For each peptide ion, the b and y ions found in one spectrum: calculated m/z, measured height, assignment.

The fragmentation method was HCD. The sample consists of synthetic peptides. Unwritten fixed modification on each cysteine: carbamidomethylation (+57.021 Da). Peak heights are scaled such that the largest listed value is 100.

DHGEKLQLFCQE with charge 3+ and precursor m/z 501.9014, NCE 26
1068.55|8 [b9]
921.48|6 [b8]
808.39|7 [b7]
680.34|6 [b6]
678.82|22 [b11++]
614.79|73 [b10++]
567.25|4 [b5]
534.78|100 [b9++]
461.24|38 [b8++]
439.16|7 [b4]
436.15|3 [y3]
404.70|5 [b7++]
276.12|9 [y2]
253.09|25 [b2]
148.06|61 [y1]

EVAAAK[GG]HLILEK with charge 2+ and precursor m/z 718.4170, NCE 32
1289.72|13 [b11]
1207.72|64 [y10]
1160.68|20 [b10]
1136.68|51 [y9]
1065.64|59 [y8]
1047.59|43 [b9]
994.60|47 [y7]
934.51|28 [b8]
821.43|13 [b7]
752.47|75 [y6]
684.37|8 [b6]
653.90|19 [y11++]
645.36|2 [b11++]
615.41|29 [y5]
604.36|100 [y10++]
568.84|58 [y9++]
533.32|30 [y8++]
524.30|3 [b9++]
502.32|33 [y4]
497.81|11 [y7++]
467.76|4 [b8++]
442.23|6 [b5]
389.24|90 [y3]
371.19|15 [b4]
300.16|43 [b3]
276.16|56 [y2]
229.12|63 [b2]
147.11|61 [y1]

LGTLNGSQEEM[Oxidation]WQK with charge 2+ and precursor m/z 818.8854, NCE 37
1252.53|28 [y10]
1176.52|5 [b11]
1138.48|28 [y9]
1081.46|15 [y8]
994.43|12 [y7]
866.37|20 [y6]
737.33|22 [y5]
608.29|33 [y4]
461.25|45 [y3]
275.17|21 [y2]
272.16|100 [b3]
171.11|45 [b2]
147.11|27 [y1]

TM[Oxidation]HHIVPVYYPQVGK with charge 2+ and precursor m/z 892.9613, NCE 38
1257.61|6 [b10]
1149.63|5 [y10]
1094.55|12 [b9]
1050.56|18 [y9]
931.48|17 [b8]
854.44|5 [y7]
735.36|50 [b6]
691.38|20 [y6]
636.29|48 [b5]
547.78|9 [b9++]
528.31|100 [y5]
523.21|46 [b4]
466.24|4 [b8++]
416.71|4 [b7++]
386.15|25 [b3]
303.20|51 [y3]
204.13|42 [y2]
147.11|16 [y1]

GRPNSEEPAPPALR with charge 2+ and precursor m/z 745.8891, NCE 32
1316.66|26 [b13]
1277.65|12 [y12]
1203.58|14 [b12]
1066.55|12 [y10]
1035.49|5 [b10]
979.52|5 [y9]
938.43|98 [b9]
850.48|23 [y8]
770.34|72 [b7]
721.44|100 [y7]
717.38|5 [y13++]
641.30|30 [b6]
602.29|5 [b12++]
553.35|21 [y5]
518.25|9 [b10++]
512.26|5 [b5]
469.72|7 [b9++]
456.29|5 [y4]
434.20|9 [b8++]
385.68|5 [b7++]
214.13|5 [b2]
175.12|81 [y1]

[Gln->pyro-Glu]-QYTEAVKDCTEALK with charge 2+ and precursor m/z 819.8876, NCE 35
1492.66|3 [b13]
1379.58|7 [b12]
1308.54|4 [b11]
1263.62|8 [y11]
1179.50|3 [b10]
1134.58|27 [y10]
1078.45|10 [b9]
1063.55|41 [y9]
964.48|100 [y8]
918.42|26 [b8]
836.38|66 [y7]
803.39|3 [b7]
721.35|28 [y6]
690.29|6 [b12++]
682.84|9 [y12++]
675.30|24 [b6]
632.32|7 [y11++]
576.23|76 [b5]
567.79|15 [y10++]
561.32|12 [y5]
532.28|8 [y9++]
505.19|89 [b4]
482.74|14 [y8++]
460.28|13 [y4]
376.15|88 [b3]
331.23|31 [y3]
275.10|23 [b2]
260.20|48 [y2]
147.11|75 [y1]

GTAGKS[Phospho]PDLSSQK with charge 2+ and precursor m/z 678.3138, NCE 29
1209.51|8 [b12]
1197.55|7 [y11]
1126.51|14 [y10]
1069.49|7 [y9]
994.42|5 [b10]
941.40|42 [y8]
907.39|16 [b9]
794.31|27 [b8]
774.40|100 [y7]
677.35|7 [y6]
649.80|22 [y12++]
599.28|78 [y11++]
582.23|16 [b6]
563.76|54 [y10++]
562.32|57 [y5]
535.25|19 [y9++]
449.24|47 [y4]
415.23|33 [b5]
362.20|29 [y3]
287.14|13 [b4]
275.17|12 [y2]
159.08|8 [b2]
147.11|32 [y1]

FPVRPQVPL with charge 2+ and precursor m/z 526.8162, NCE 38
905.56|13 [y8]
824.48|18 [b7]
808.50|14 [y7]
725.41|29 [b6]
709.44|5 [y6]
597.35|2 [b5]
500.30|11 [b4]
363.21|7 [b6++]
328.22|1 [y3]
245.13|4 [b2]
229.15|100 [y2]

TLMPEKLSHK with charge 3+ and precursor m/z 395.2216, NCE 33
838.48|66 [y7]
741.43|39 [y6]
612.38|38 [y5]
485.26|22 [y8++]
484.29|31 [y4]
419.74|100 [y7++]
371.20|32 [y3]
284.17|22 [y2]
215.14|37 [b2]
147.11|51 [y1]

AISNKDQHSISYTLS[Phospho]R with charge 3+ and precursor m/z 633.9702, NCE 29
1006.46|11 [y8]
919.43|7 [y7]
894.44|9 [b8]
858.39|25 [y14++]
806.34|15 [y6]
757.38|32 [b7]
629.33|60 [b6]
591.30|30 [b11++]
547.78|22 [b10++]
491.24|100 [b9++]
447.73|39 [b8++]
386.20|5 [b4]
272.16|8 [b3]
185.13|56 [b2]
175.12|16 [y1]

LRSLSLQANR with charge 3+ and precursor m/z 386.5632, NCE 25
798.48|3 [b7]
688.37|2 [y6]
670.42|37 [b6]
601.34|9 [y5]
557.34|100 [b5]
522.80|1 [y9++]
488.26|94 [y4]
470.31|18 [b4]
360.20|95 [y3]
357.22|4 [b3]
335.72|3 [b6++]
301.17|4 [y5++]
289.16|13 [y2]
279.17|7 [b5++]
270.19|3 [b2]
244.63|4 [y4++]
180.60|2 [y3++]
175.12|12 [y1]

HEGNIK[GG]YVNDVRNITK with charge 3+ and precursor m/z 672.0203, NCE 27
1221.66|22 [y10]
1058.60|25 [y9]
959.53|57 [y8]
956.46|11 [b7]
939.00|77 [y15++]
934.47|33 [b15++]
883.95|33 [b14++]
874.48|100 [y14++]
845.48|12 [y7]
827.41|20 [b13++]
793.40|26 [b6]
732.40|14 [y11++]
730.46|19 [y6]
611.33|16 [y10++]
551.26|36 [b5]
528.27|11 [b8++]
478.73|10 [b7++]
438.17|7 [b4]
397.20|6 [b6++]
365.73|25 [y6++]
267.11|47 [b2]
248.16|43 [y2]
147.11|46 [y1]

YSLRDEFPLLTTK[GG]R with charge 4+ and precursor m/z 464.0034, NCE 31
1121.56|10 [b9]
942.57|1 [y7]
911.43|51 [b7]
845.52|8 [y6]
764.36|25 [b6]
732.44|39 [y5]
619.35|100 [y4]
561.28|5 [b9++]
518.30|42 [y3]
504.74|31 [b8++]
471.79|8 [y7++]
456.22|16 [b7++]
445.24|2 [y10+++]
417.26|14 [y2]
382.68|6 [b6++]
366.72|3 [y5++]
314.86|2 [y7+++]
310.18|7 [y4++]
259.66|3 [y3++]
251.10|4 [b2]
175.12|9 [y1]

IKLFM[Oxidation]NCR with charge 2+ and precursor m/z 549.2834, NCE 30
984.48|7 [y7]
856.38|100 [y6]
743.30|49 [y5]
596.23|16 [y4]
492.74|61 [y7++]
449.19|8 [y3]
428.69|1 [y6++]
355.27|13 [b3]
335.15|4 [y2]
242.19|30 [b2]
175.12|11 [y1]